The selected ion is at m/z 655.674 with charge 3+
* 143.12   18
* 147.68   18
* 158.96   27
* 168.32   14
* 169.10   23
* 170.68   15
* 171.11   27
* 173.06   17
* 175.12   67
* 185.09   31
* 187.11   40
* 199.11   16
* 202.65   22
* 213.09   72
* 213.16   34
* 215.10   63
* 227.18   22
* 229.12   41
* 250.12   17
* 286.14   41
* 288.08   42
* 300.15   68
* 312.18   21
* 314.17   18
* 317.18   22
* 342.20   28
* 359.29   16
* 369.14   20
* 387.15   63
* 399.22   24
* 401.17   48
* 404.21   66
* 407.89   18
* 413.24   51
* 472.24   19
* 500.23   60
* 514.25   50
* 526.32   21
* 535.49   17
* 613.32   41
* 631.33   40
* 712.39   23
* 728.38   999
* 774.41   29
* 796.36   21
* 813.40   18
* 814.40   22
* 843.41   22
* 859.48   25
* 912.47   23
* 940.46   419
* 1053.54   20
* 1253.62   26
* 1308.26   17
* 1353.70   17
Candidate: VDGDIIVEALPDPGYVHR
Match probability: 0.99
Modified residues: none | Chemical formula: C88H137N23O28 | Calculated monoisotopic mass: 1964.0003 Da | Explained intensity: 82% | Bond coverage: 12 of 17 | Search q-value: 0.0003 | Taxon: Candidatus Nitrosocaldus | Order not shown by the fragments: V1-D2, G3-D4, E8-A9, G14-V16
Assignments:
mz,ion
728.38,y6
940.46,y8
213.09,internal PD
300.15,internal VEA
175.12,y1
387.15,b4
215.10,b2
500.23,b5
413.24,internal IVEA
401.17,internal DGDI
288.08,internal DGD
229.12,internal DI
286.14,internal GDI
613.32,b6
187.11,a2
631.33,y5
213.16,internal IV
185.09,internal PD-CO
342.20,internal DII
1253.62,y11
399.22,internal GDII
712.39,b7
912.47,b9
227.18,internal II
843.41,y7
312.18,y2
1053.54,y9
369.14,b4-H2O
472.24,a5
314.17,internal EAL
173.06,internal DG

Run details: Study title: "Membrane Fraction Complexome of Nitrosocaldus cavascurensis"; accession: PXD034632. Sample species: Candidatus Nitrosocaldus cavascurensis. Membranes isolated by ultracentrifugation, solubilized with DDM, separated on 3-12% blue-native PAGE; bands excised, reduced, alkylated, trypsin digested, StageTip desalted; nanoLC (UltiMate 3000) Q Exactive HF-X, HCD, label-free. The digesting enzyme was trypsin. Where isotope peaks gave a fragment's charge, it was converted to its singly charged m/z.